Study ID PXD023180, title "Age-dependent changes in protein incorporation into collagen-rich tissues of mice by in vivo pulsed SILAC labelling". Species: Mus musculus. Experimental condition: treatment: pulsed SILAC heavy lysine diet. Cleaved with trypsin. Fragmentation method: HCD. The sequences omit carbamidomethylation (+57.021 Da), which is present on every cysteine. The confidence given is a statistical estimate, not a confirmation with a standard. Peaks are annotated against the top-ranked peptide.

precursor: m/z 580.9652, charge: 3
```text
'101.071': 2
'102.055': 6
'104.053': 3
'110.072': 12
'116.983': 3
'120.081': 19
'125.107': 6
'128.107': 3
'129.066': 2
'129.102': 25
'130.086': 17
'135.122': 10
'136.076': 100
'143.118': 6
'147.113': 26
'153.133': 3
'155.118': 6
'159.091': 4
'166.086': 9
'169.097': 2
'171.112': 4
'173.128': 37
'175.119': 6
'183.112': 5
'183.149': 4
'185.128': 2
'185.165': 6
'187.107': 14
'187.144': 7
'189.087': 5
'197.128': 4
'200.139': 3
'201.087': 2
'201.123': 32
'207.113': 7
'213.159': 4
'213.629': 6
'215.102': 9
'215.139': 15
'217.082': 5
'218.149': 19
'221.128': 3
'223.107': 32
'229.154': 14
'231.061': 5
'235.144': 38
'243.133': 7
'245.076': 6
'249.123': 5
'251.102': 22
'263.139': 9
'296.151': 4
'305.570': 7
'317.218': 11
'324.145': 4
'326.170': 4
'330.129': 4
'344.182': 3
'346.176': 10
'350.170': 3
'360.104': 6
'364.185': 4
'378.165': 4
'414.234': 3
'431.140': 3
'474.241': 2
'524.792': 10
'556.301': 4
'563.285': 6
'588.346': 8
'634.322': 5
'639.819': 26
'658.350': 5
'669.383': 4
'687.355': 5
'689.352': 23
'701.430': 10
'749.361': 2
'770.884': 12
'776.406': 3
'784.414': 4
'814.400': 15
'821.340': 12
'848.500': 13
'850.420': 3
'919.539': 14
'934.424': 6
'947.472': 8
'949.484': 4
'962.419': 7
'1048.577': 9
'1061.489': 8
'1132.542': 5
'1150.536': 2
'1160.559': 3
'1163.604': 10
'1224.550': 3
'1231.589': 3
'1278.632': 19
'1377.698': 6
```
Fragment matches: {"147.11": "y1", "218.15": "y2", "317.22": "y3", "588.35": "y5", "701.43": "y6", "848.50": "y7", "919.54": "y8", "1048.58": "y9", "524.79": "y9²⁺", "1163.60": "y10", "1278.63": "y11", "639.82": "y11²⁺", "1377.70": "y12", "689.35": "y12²⁺", "770.88": "y13²⁺", "814.40": "y14²⁺", "201.12": "b2", "364.19": "b3", "129.10": "y1-H2O", "130.09": "y1-NH3", "200.14": "y2-H2O", "414.23": "y4-H2O", "183.11": "b2-H2O", "346.18": "b3-H2O", "173.13": "a2", "143.12": "internal VA-CO", "171.11": "internal VA", "187.11": "internal VD-CO", "201.09": "internal EA", "215.10": "internal VD", "217.08": "internal DE-CO", "223.11": "internal SY-CO", "231.06": "internal DD", "235.14": "internal YV-CO", "245.08": "internal DE", "251.10": "internal SY", "263.14": "internal YV", "330.13": "internal VDD", "350.17": "internal SYV", "360.10": "internal DDE", "378.17": "internal YVD", "431.14": "internal DDEA", "102.06": "immonium E", "120.08": "immonium F", "136.08": "immonium Y"}
First choice: LSYVDDEAFIRDVAK
Confidence: secure, 99%
Other candidates: nothing close
Elemental formula: C78H121N19O26 | Matched intensity: 70% | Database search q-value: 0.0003 | Measured neutral mass: 1739.874 Da